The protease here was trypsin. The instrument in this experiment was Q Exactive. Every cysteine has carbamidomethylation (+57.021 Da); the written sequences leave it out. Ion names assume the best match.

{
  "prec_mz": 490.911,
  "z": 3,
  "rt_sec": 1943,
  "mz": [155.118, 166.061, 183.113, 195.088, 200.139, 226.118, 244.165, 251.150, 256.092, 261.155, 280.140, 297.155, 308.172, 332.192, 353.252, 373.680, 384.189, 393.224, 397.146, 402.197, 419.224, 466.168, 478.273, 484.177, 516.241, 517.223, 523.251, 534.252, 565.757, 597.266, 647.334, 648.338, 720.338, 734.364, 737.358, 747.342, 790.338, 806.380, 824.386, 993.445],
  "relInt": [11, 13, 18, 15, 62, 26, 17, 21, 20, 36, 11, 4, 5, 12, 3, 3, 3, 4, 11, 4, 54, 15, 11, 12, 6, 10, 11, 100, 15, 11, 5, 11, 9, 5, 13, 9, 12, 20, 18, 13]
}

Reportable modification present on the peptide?
None.

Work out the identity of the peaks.
ion	m/z
y(2) +NK	261.16
y(3) +A	332.19
y(4) +S	419.22
y(5) +D	534.25
y(6) +L	647.33
y(7) +S	734.36
y(10) +GSD	993.45
y(11) 2+ +H	565.76
b(4)	478.27
b(7) +GSD	737.36
b(8) +S	824.39
y(4)-NH3	402.20
y(5)-H2O	516.24
y(5)-NH3	517.22
b(8)-H2O	806.38
a(2)	200.14
int. HG	195.09
int. IH	251.15
int. IHG	308.17
int. HGSD	397.15

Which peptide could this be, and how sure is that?
NIIHGSDSLDSANK
Estimated confidence: confident, 99%
Competing matches: nothing close

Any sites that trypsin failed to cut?
Missed cleavages: none.

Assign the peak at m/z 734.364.
You are looking at y(7) at m/z 734.364, which corresponds to the last 7 residues (SLDSANK), charge 1+.